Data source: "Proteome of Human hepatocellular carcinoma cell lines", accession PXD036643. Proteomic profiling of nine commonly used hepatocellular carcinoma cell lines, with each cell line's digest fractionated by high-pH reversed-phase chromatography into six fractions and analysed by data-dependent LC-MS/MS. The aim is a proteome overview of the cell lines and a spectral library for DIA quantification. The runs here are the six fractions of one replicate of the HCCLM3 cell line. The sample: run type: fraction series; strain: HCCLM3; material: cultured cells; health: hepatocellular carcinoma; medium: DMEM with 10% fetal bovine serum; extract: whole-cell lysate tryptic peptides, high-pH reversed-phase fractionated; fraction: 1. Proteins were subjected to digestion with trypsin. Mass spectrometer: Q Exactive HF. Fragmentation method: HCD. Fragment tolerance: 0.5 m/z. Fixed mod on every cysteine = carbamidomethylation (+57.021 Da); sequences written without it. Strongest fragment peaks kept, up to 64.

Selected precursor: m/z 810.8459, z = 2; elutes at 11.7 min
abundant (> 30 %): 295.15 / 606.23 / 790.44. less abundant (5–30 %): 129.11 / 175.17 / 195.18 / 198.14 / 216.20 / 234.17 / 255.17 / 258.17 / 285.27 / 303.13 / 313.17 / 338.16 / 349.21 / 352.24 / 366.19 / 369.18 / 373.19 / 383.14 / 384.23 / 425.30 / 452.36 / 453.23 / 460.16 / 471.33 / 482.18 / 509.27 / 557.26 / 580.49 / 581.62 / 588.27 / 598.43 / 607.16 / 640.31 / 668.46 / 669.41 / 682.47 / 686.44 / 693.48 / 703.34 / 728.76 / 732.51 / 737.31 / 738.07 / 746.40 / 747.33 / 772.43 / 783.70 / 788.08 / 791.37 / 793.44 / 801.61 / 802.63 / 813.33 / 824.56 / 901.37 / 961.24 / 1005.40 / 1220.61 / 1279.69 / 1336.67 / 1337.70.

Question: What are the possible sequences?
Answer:
- QGGSASQSQPSPCDSK (99%)

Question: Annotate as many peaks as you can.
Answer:
y1-H2O	129.11
y2-H2O	216.20
y2	234.17
b4-NH3	313.17
y3	349.21
a5	373.19
b5-H2O	383.14
a6 or y8++	460.16
b6-NH3	471.33
y4	509.27
a7 or y5-H2O	588.27
b7-H2O	598.43
y5	606.23
y5 isotope	607.16
b8-NH3	686.44
y6	693.48
b8	703.34
y7-H2O	772.43
y7	790.44
y7 isotope	791.37
b9-H2O	813.33
y8-NH3	901.37
y9	1005.40
y11	1220.61

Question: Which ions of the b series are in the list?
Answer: b8.